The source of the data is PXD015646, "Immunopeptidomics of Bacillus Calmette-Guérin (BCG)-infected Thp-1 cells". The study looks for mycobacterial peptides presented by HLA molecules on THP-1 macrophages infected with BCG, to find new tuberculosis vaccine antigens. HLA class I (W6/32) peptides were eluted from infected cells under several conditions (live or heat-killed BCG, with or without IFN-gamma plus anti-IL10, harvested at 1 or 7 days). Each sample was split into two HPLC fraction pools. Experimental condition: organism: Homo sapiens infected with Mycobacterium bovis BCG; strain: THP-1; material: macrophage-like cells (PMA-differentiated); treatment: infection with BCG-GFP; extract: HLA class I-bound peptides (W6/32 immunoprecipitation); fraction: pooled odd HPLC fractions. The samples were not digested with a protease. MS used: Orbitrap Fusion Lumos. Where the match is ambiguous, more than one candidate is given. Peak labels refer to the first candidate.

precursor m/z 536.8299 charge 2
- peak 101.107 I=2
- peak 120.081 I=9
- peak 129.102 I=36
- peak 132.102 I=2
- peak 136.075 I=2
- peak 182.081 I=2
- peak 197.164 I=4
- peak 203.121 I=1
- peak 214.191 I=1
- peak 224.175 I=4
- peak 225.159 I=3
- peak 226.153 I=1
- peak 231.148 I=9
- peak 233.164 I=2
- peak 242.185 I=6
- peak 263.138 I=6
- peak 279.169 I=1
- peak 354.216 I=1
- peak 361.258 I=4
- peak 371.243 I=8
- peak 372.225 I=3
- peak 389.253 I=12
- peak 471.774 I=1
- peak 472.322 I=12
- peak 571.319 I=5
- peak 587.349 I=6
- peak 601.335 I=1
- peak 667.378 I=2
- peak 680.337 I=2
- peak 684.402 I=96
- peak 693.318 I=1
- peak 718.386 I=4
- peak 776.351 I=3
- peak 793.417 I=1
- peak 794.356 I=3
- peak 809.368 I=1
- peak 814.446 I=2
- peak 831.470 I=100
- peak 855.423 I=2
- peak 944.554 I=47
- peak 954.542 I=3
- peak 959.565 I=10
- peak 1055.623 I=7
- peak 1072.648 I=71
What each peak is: 132.102 -> y1 +L; 472.322 -> y4 +AIR; 587.349 -> y5 +D; 684.402 -> y6 +P; 831.470 -> y7 +F; 944.554 -> y8 +L; 242.185 -> b2 +KL; 389.253 -> b3 +F; 601.335 -> b5 +PD; 667.378 -> y6-17; 814.446 -> y7-17; 224.175 -> b2-18; 225.159 -> b2-17; 371.243 -> b3-18; 372.225 -> b3-17; 101.107 -> a1; 214.191 -> a2; 361.258 -> a3; 1072.648 -> parent; 120.081 -> Imm-F
Peptide call: KLFPDAIRL 99%
Modifications: none | Elemental formula: C51H85N13O12 | Monoisotopic mass: 1071.6441 Da | Mass error: +1.1 ppm | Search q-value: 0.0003 | Measured neutral mass: 1071.645 Da